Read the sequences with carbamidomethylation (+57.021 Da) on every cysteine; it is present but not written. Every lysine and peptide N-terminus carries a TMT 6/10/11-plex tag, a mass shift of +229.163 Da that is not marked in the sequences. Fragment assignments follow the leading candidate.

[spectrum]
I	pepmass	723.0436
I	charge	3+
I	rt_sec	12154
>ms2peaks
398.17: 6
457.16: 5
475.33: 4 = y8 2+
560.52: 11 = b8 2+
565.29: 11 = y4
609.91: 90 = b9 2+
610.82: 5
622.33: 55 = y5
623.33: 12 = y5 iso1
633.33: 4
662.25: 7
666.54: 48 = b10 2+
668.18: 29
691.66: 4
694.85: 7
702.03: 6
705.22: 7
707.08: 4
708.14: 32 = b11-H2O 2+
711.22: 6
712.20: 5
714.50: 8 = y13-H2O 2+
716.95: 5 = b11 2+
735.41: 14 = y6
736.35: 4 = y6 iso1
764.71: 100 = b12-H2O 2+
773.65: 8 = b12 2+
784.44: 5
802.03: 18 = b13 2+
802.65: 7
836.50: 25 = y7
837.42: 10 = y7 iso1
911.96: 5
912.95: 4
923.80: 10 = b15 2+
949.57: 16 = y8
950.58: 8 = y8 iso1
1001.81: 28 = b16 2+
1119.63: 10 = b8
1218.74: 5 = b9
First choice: SYELPDGQVITIGNERF
Certainty: 90%
PTMs: only the fixed ones
Mass error: -3.2 ppm
Bond coverage: 8 of 16
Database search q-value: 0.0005
Peptide ends: one end was not made by the enzyme
Stretches of unproven order: S1-Q8, N14-E15

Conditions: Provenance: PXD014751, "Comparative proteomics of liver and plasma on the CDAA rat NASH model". Organism(s): Rattus norvegicus. Recorded for this sample: strain: Han Wistar (RjHan:WI); time: 12 weeks on diet; diet: CDAA and CSAA animals mixed in one TMT plex. The sample was digested using trypsin. Mass spectrometer: Orbitrap Fusion Lumos. Fragmentation method: CID. MS2 resolution: low (0.5 m/z tolerance).